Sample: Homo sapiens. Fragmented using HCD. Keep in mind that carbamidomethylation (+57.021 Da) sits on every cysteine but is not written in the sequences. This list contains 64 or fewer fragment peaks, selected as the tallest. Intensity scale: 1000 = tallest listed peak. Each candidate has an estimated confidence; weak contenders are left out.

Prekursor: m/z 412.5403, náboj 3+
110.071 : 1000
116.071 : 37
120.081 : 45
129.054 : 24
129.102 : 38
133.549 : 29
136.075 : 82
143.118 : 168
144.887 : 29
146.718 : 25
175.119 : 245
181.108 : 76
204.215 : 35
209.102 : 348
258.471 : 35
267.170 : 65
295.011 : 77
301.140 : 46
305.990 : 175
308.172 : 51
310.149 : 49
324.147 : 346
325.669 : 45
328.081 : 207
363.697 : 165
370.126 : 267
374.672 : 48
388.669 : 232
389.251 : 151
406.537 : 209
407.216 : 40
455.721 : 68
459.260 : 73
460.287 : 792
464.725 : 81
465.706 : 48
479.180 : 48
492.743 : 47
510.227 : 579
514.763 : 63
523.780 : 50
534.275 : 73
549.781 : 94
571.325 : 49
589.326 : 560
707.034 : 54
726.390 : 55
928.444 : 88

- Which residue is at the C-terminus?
  Residue: arginine (R).

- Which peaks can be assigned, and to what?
  175.119	y1+ +R
389.251	y3+ +TL
460.287	y4+ +A
589.326	y5+ +E
726.390	y6+ +H
363.697	y6++
928.444	y8+ +SD
464.725	y8++
549.781	y10++ +AV
209.102	b2+ +HA
308.172	b3+ +V
510.227	b5+ +SD
324.147	b6++ +H
388.669	b7++ +E
571.325	y5-H2O+
455.721	y8-H2O++
465.706	b9-H2O++
181.108	a2+
406.537	parent-H2O+++
110.071	imm H

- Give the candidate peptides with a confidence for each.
  HAVSDHEATLR
Confidence in the match: confident